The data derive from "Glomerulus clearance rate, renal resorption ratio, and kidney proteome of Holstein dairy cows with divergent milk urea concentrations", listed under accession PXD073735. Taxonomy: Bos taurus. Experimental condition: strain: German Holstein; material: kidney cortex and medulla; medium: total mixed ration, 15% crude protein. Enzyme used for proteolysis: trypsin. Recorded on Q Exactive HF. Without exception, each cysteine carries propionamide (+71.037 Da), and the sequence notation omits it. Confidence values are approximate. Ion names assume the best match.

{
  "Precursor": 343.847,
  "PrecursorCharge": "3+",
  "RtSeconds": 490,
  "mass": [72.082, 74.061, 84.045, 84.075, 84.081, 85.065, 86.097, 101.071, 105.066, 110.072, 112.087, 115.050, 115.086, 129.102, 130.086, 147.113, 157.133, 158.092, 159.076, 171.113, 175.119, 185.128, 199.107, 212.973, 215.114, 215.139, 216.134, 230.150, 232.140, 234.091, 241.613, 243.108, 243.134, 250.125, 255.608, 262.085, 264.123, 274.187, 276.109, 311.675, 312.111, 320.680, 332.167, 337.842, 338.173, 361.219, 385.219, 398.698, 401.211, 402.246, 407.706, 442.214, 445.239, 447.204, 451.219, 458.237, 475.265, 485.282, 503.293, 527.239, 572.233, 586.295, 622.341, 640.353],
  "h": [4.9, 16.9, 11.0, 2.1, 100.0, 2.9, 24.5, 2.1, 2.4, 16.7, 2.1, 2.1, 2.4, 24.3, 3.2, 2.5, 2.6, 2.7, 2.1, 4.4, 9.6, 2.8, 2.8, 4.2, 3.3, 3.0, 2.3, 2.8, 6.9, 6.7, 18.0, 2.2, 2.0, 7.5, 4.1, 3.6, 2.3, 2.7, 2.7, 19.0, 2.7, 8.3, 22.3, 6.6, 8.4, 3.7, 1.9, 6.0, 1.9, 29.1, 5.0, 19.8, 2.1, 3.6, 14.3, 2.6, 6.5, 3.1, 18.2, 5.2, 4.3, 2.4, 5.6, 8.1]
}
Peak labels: y1 = 175.119, y2 = 232.140, y4 = 402.246, y5 = 503.293, y6 = 640.353, y6++ = 320.680, y7++ = 407.706, y8++ = 451.219, b2 = 216.134, b4 = 527.239, b4++ = 264.123, y1-NH3 = 158.092, y2-NH3 = 215.114, y4-NH3 = 385.219, y5-H2O = 485.282, y6-H2O = 622.341, y6-H2O++ = 311.675, y7-H2O++ = 398.698, y8-H2O++ = 442.214, b2-NH3 = 199.107, b4-NH3++ = 255.608, p-H2O+++ = 337.842, p-NH3+++ = 338.173, int(TG) = 159.076, int(GL) = 171.113, int(SC-CO) = 234.091, int(SC) = 262.085, int(CH) = 312.111, T immonium = 74.061, K-NH3 immonium = 84.081, L/I immonium = 86.097, H immonium = 110.072, R-NH3 immonium = 112.087
Sequence: KSCHTGLGR
Confidence: 99%
Other candidates: nothing close
Modifications: only the fixed ones
Explained intensity: 70%
Cleavages seen: 7 of 8
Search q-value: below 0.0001